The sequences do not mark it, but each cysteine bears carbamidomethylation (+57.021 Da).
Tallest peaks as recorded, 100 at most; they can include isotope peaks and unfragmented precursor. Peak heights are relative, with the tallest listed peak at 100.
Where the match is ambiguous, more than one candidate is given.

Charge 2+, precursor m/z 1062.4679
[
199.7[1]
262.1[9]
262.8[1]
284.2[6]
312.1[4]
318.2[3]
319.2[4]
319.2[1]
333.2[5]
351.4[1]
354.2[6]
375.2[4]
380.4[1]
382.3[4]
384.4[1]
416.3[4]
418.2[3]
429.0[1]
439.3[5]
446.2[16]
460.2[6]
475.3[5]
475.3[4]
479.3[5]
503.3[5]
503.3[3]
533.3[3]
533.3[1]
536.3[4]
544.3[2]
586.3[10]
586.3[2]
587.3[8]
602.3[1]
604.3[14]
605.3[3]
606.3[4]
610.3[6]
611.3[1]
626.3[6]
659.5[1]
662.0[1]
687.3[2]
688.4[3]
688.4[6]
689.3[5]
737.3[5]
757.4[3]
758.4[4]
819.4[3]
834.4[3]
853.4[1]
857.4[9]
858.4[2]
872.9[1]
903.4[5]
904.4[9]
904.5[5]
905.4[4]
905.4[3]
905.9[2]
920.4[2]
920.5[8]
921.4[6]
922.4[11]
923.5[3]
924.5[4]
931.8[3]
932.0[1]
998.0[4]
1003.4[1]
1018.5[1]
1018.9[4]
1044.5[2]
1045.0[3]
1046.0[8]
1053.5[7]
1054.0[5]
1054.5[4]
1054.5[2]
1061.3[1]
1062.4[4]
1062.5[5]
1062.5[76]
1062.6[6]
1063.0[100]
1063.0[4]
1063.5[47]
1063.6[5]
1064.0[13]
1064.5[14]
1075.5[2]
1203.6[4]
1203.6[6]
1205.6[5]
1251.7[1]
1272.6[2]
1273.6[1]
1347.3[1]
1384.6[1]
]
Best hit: GGM[+15.9949]LAGTTESPGEYFYQDGK
Confidence: 99%
Modified residues: oxidation on M3 | Chemical formula: C92H134N22O34S | Explained intensity: 19% | Bond coverage: 13 of 19 | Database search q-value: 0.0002 | Neutral mass: 2122.921 Da | Cleavage: one end was not made by the enzyme | Order not fixed by the main ion series: G1-M3, T8-E9, Y16-Q17, D18-K20
Assigned peaks: 319.2 is y3; 610.3 is y5; 757.4 is y6; 920.5 is y7; 1203.6 is y10; 602.3 is y10^2+; 932.0 is y17^2+; 262.1 is b3; 375.2 is b4; 446.2 is b5; 503.3 is b6; 604.3 is b7; 834.4 is b9; 1018.5 is b11; 1075.5 is b12; 1272.6 is y11-18; 586.3 is b7-18; 687.3 is b8-18; 688.4 is b8-17; 418.2 is a5; 475.3 is a6; 1053.5 is precursor-18^2+; 605.3 is b7 isotope; 611.3 is y5 isotope

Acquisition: Origin (species): Saccharomyces cerevisiae. Vacuoles isolated from stationary-phase yeast cells; label-free LC-MS/MS acquired on Orbitrap Eclipse and timsTOF Pro for cross-validation. Sample conditions: strain: BY4741; material: isolated vacuoles; genotype: wild type; time: stationary phase. Enzyme: trypsin. Fragment tolerance: 0.5 m/z.